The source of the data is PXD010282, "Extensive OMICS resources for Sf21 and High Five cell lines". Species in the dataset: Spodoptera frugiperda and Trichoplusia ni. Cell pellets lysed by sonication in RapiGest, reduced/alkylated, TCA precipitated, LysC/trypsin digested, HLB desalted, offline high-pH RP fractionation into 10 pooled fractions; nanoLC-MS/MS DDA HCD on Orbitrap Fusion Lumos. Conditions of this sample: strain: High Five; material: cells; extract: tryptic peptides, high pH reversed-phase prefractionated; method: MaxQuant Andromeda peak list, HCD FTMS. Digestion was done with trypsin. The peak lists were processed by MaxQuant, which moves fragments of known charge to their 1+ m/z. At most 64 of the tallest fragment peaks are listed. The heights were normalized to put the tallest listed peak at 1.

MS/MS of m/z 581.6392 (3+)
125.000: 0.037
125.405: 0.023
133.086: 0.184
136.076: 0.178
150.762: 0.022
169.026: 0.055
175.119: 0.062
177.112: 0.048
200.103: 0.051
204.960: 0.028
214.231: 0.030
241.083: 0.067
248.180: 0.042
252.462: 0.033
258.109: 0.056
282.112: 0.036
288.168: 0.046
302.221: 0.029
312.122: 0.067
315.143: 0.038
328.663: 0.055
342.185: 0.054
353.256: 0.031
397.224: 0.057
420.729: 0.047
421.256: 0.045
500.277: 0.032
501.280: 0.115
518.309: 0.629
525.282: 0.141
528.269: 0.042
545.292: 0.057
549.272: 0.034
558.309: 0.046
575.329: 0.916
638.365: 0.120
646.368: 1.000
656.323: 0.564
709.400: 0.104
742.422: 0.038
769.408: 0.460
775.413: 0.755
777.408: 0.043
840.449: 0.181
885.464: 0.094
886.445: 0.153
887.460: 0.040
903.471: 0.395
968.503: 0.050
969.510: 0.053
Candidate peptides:
1. MPLWQLAQEAGPFVR | very high, 98%
Mods: none
Molecular formula: C81H123N21O20S
Precursor mass error: -0.9 ppm
Share of listed intensity explained: 83%
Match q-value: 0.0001
Observed mass: 1741.896 Da
Residues the ladder does not order: M1-L3, F13-V14
Labelled peaks:
  175.12 y1
  421.26 y3
  518.31 y4
  575.33 y5
  288.17 y5++
  646.37 y6
  775.41 y7
  903.47 y8
  342.19 b3
  528.27 b4
  656.32 b5
  769.41 b6
  840.45 b7
  968.50 b8
  501.28 y4-NH3
  558.31 y5-NH3
  885.46 y8-H2O
  886.45 y8-NH3
  200.10 AQ internal
  258.11 QE internal
  315.14 WQ internal
  397.22 PLW internal
  525.28 PLWQ internal
  638.37 PLWQL internal
  709.40 PLWQLA internal
  969.51 b8 isotope